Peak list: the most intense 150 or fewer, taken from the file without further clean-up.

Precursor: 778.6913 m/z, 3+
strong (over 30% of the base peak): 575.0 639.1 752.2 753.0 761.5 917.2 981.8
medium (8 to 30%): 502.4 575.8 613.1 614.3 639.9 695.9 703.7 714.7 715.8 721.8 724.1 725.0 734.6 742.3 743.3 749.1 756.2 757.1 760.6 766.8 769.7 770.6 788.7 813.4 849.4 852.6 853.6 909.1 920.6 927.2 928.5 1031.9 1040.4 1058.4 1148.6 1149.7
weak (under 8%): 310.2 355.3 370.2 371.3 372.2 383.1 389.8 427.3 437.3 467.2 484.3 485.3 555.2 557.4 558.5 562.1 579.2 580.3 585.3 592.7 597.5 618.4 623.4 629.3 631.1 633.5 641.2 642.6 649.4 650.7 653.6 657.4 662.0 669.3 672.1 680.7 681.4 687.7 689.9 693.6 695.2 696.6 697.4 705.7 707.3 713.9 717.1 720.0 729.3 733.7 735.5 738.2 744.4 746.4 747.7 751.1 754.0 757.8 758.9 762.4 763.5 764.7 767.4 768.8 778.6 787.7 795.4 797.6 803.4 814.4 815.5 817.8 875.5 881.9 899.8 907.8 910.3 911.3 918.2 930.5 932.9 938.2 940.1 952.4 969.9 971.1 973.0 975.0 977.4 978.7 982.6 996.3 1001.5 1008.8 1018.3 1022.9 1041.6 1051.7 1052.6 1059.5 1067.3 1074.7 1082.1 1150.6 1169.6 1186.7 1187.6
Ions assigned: y(5) 649.4, y(7) 849.4, y(8) 920.6, y(10) 1148.6, y(10)++ 575.0, y(11)++ 639.1, y(13)++ 724.1, y(14)++ 752.2, y(16)++ 852.6, y(18)++ 981.8, b(11) 1058.4, y(6)-NH3 761.5, b(7)-H2O 742.3, b(8)-H2O 813.4, b(15)-H2O++ 734.6, y(4) or b(5) 502.4, b(7) or y(6)-H2O 760.6, y(17)++ or b(18)++ 917.2, y(6)-NH3 13C 762.4, b(8)-H2O 13C 814.4, b(11) 13C 1059.5, y(10) 13C 1149.7
Leading candidate: EGGEEEEAGGLKPMAAEM[+15.9949]VEVR 0.98
Elemental formula: C95H156N26O38S2 | Matched intensity: 40% | Backbone bonds with an ion: 9 of 21 | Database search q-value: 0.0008 | Neutral mass: 2333.052 Da | Residues the ladder does not order: E1-E4, E7-A8, G10-L11, P13-M14, A16-E17, M18-R22

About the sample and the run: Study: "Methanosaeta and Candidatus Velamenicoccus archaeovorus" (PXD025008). Sample conditions: run type: fraction series; organism: Methanosaeta and Candidatus Velamenicoccus archaeovorus (enrichment culture); material: cells; medium: methanogenic medium with limonene as carbon source; fraction: gel slice 01. Proteolytic enzyme: trypsin. Run on LTQ Orbitrap Velos, fragmented with CID. Fragment m/z values are accurate only to about 0.5.